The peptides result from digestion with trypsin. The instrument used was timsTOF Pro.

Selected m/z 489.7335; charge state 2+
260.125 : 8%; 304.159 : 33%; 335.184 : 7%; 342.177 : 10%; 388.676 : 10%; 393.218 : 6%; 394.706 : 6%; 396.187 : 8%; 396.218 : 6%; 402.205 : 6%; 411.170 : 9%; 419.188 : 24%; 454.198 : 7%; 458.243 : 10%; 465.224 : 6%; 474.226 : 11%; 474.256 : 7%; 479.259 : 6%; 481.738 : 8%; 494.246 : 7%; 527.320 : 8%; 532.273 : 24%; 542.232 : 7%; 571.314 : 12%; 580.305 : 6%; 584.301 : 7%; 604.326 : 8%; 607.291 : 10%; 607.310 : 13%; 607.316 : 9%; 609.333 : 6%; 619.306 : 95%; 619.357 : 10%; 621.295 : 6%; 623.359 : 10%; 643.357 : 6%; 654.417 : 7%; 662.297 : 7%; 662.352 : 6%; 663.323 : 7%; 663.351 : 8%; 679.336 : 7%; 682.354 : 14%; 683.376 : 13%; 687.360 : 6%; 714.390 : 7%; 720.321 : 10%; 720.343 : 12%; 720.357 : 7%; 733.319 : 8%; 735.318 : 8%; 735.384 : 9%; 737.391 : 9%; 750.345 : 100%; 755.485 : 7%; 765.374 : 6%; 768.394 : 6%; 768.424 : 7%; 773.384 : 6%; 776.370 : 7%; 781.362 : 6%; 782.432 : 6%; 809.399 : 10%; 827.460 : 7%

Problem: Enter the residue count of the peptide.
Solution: Peptide length = 8 residues.

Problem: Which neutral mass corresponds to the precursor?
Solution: 977.452 Da, calculated as (m/z − 1.00728) × 2.

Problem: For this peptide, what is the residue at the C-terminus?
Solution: Arginine, i.e. R.

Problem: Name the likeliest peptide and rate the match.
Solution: EVMSLDER (0.99)

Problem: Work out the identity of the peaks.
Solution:
304.159: y(2) +ER
419.188: y(3) +D
532.273: y(4) +L
619.306: y(5) +S
750.345: y(6) +M
733.319: y(6)-NH3